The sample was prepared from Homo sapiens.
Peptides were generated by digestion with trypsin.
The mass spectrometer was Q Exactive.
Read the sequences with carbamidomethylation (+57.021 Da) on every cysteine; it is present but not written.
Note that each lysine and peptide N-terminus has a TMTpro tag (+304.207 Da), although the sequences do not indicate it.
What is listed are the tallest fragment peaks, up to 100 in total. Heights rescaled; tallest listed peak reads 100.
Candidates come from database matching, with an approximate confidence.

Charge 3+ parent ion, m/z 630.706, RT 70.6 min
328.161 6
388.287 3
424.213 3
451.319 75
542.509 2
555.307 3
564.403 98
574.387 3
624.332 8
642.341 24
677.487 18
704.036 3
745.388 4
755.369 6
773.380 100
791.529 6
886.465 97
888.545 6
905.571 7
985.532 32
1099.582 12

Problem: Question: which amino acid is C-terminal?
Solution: Lysine, written K.

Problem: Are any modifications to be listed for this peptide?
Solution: No, none.

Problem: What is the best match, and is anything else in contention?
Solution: SYSMIVNNLLK
Chance of being right: 99%

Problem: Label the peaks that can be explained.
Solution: 451.319 y_1 +K; 564.403 y_2 +L; 677.487 y_3 +L; 791.529 y_4 +N; 905.571 y_5 +N; 555.307 b_2 +SY; 642.341 b_3 +S; 773.380 b_4 +M; 886.465 b_5 +I; 985.532 b_6 +V; 1099.582 b_7 +N; 888.545 y_5-NH3; 624.332 b_3-H2O; 755.369 b_4-H2O; 745.388 a_4; 328.161 internal-VNN

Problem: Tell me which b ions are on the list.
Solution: b2, b3, b4, b5, b6 and b7.

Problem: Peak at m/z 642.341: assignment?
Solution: Identity of m/z 642.341: b_3 - the first 3 residues (SYS), charge 1+.

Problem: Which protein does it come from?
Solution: Calcyclin-binding protein (CACYBP, Q9HB71), residues 124 to 134.

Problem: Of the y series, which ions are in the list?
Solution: y1, y2, y3, y4 and y5.